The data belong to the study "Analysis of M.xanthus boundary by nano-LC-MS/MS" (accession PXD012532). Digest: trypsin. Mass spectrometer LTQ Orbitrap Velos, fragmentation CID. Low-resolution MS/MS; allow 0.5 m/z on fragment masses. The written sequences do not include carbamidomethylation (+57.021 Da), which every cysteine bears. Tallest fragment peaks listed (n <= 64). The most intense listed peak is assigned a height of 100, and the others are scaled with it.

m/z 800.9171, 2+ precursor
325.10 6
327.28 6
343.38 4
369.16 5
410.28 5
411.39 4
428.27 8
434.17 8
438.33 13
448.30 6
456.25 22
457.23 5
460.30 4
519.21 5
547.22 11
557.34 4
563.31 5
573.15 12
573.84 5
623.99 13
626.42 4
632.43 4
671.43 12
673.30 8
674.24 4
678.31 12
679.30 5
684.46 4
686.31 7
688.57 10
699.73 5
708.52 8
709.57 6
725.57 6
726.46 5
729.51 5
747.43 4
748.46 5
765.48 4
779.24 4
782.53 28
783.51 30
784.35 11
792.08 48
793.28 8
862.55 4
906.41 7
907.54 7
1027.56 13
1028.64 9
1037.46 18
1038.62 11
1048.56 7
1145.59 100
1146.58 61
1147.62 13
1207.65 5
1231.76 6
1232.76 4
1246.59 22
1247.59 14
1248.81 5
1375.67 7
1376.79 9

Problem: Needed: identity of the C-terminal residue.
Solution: Arginine, written R.

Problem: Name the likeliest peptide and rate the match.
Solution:
#1 ALGLTPDADDTATIAR [secure]

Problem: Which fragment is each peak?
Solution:
y4	460.30
y6	632.43
y7	747.43
y8	862.55
y10	1048.56
y11	1145.59
y11 2+	573.15
y12	1246.59
y12 2+	623.99
y15 2+	765.48
b5	456.25
y7-H2O	729.51
y13-H2O 2+	671.43
b5-H2O	438.33
a4	327.28
a5	428.27
precursor-H2O 2+	792.08
b5 M+1	457.23
y11 M+1	1146.58
y12 M+1	1247.59

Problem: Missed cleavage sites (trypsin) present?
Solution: None.

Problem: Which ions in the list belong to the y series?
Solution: y4, y6, y7, y8, y10, y11, y12 and y15.